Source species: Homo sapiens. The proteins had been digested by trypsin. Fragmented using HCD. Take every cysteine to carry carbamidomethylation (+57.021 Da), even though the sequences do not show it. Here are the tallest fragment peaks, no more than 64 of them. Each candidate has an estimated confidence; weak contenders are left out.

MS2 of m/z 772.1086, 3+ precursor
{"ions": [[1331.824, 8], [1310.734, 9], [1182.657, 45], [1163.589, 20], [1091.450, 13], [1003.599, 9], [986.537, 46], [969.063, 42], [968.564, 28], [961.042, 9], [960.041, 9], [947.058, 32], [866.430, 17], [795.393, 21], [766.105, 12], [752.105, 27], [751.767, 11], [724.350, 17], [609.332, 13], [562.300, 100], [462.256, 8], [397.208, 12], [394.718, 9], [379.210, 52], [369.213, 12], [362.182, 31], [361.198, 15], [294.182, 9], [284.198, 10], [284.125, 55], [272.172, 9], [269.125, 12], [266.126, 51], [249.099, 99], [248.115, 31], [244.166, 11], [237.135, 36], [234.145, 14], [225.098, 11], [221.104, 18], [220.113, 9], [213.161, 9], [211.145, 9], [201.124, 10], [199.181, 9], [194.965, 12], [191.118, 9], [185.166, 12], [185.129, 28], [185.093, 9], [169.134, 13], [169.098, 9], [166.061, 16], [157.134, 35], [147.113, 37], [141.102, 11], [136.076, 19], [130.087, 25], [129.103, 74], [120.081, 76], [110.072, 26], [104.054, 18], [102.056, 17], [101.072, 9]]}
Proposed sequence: QHLPLIKMK(carb)PVPDLVPGNFK, probability 55%; QHLPLIK(carb)MKPVPDLVPGNFK, probability 30%
Source protein: Fibrinogen alpha chain (FGA, P02671)
Interpreted peaks under the best match: 147.113 (y1+), 294.182 (y2+), 562.300 (y5+), 986.537 (y9+), 1182.657 (y11+), 968.564 (y17++), 266.126 (b2+), 379.210 (b3+), 129.103 (y1-H2O+), 130.087 (y1-NH3+), 960.041 (y17-NH3++), 248.115 (b2-H2O+), 249.099 (b2-NH3+), 361.198 (b3-H2O+), 362.182 (b3-NH3+), 101.072 (a1+), 766.105 (prec-H2O+++), 185.166 (internal-LV-CO), 211.145 (internal-LP), 213.161 (internal-LV), 269.125 (internal-PGN), 104.054 (immonium M), 110.072 (immonium H), 120.081 (immonium F), 969.063 (y17++ isotope)